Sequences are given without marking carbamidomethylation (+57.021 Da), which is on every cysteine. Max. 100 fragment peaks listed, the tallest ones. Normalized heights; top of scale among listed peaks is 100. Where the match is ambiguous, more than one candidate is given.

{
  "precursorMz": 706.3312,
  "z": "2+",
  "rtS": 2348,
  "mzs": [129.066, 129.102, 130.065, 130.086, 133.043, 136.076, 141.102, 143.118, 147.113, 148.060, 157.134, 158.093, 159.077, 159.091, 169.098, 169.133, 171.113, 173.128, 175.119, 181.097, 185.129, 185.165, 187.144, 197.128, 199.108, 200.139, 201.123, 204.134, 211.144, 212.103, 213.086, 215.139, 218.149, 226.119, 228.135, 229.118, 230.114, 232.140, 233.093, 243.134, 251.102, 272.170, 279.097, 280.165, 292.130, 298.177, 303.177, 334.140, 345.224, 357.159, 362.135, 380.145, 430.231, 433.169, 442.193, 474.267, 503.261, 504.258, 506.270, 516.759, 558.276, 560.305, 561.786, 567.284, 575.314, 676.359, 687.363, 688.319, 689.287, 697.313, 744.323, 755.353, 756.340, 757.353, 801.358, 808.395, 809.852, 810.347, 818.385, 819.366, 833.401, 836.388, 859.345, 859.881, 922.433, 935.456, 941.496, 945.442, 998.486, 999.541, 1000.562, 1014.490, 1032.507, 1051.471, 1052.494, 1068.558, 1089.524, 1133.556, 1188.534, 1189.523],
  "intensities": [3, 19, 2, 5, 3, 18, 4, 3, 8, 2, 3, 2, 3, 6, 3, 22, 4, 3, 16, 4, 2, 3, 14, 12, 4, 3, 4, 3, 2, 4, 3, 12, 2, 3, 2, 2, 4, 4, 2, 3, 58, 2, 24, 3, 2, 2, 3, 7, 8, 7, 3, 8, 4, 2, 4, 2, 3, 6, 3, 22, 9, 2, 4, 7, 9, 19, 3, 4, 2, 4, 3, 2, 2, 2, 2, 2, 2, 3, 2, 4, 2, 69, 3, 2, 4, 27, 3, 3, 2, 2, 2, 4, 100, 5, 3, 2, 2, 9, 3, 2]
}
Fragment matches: C(cam) immonium 133.043, Y immonium 136.076, internal-LG-CO 143.118, y1-NH3 158.093, internal-PV-CO 169.133, internal-LG 171.113, y1 175.119, internal-TP-H2O 181.097, internal-PV 197.128, internal-TP 199.108, internal-EL-CO 215.139, y2 232.140, internal-EL 243.134, a2 251.102, b2 279.097, internal-TPV-H2O 280.165, internal-TPV 298.177, y3 345.224, internal-PVC 357.159, b3-H2O 362.135, b3 380.145, y4 474.267, y9 2+ 516.759, y10-H2O 2+ 558.276, y10 2+ 567.284, y5 575.314, y6 676.359, y7-H2O 818.385, y7-NH3 819.366, y7 836.388, y8 935.456, y9 1032.507, y10 1133.556
Possible peptides: {"DYTPVCTTELGR": "99%"}
Calculated monoisotopic mass: 1410.6449 Da
Cleavages seen: 10 of 11
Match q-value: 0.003
Measured neutral mass: 1410.648 Da
Peptide ends: one end was not made by the enzyme

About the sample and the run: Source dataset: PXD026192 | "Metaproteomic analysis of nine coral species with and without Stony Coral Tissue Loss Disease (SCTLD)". Sample conditions: organism: Meandrina meandrites; material: coral nubbin (tissue with skeleton). Enzyme: trypsin. Data were collected on Orbitrap Fusion Lumos.